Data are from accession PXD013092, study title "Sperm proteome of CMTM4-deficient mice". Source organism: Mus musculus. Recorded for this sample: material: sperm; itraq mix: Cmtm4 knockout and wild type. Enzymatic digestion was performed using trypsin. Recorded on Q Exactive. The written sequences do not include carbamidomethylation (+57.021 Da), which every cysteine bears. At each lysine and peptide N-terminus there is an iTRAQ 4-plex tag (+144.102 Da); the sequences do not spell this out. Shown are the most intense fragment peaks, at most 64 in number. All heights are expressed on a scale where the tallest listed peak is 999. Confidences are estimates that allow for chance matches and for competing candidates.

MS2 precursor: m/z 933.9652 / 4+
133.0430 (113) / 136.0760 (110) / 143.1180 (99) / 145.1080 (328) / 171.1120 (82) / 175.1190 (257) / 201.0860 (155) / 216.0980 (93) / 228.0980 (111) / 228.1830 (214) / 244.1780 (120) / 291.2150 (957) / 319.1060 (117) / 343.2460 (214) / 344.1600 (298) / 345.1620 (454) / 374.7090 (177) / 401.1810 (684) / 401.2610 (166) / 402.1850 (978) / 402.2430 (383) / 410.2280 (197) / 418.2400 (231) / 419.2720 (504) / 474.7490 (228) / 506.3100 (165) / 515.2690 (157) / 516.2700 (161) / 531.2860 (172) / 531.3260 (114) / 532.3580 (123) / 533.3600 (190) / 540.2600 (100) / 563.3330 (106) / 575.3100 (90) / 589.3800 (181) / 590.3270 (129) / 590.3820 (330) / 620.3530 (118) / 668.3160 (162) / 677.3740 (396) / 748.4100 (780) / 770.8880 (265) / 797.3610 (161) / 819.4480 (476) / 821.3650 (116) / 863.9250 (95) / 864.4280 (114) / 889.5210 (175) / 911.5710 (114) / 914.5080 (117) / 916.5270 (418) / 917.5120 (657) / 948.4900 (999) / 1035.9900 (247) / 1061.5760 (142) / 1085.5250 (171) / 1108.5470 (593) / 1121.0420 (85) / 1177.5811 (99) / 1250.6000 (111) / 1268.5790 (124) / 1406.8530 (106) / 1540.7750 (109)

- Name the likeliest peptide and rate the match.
  VVYGGGAAEISCALAVSQEADKCPTLEQYAMR
How sure: 0.99

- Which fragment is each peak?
  133.0430 imm C(cam); 136.0760 imm Y; 145.1080 whole tag; 175.1190 y1; 244.1780 b1; 319.1060 internal SCA; 343.2460 b2; 345.1620 internal CAL; 506.3100 b3; 540.2600 y4; 563.3330 b4; 620.3530 b5; 668.3160 y5; 677.3740 b6; 748.4100 b7; 770.8880 y11++; 797.3610 y6; 819.4480 b8; 863.9250 y13++; 864.4280 y13++ isotope; 948.4900 b9; 1035.9900 y16++; 1061.5760 b10; 1085.5250 y17++; 1108.5470 y9; 1121.0420 y18++; 1177.5811 y19++; 1268.5790 y10; 1540.7750 y11